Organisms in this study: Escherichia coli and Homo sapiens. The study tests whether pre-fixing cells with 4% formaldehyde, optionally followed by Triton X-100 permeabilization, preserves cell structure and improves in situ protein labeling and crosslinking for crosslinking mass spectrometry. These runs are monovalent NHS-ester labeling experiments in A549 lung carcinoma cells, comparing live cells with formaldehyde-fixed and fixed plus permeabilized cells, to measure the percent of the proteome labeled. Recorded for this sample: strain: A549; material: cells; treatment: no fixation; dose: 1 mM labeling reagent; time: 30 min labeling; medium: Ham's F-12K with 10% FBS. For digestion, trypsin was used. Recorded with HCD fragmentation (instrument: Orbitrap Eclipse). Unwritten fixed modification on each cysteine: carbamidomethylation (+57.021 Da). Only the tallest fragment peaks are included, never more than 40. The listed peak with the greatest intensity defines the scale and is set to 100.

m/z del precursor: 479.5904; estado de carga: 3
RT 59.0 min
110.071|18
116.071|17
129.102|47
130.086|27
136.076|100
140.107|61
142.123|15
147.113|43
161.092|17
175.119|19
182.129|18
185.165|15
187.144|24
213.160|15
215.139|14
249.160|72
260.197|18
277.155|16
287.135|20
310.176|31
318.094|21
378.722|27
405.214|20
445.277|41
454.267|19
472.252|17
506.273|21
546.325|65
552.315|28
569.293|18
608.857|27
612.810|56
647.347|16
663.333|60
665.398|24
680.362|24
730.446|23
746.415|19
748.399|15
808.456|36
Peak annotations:
129.10 → y1-18
130.09 → y1-17
136.08 → Imm-Y
147.11 → y1
249.16 → a2
260.20 → y2
277.16 → b2
287.14 → TGQ internal
405.21 → b3
445.28 → y4
472.25 → y8-18(2+)
546.33 → y5
730.45 → y6
Peptide: YIQAACK[+56.0262]TGQIK 0.90
PTMs: propionylation on K7 | Monoisotopic mass: 1435.7493 Da | Intensity explained: 43% | Bonds covered: 7 of 11 | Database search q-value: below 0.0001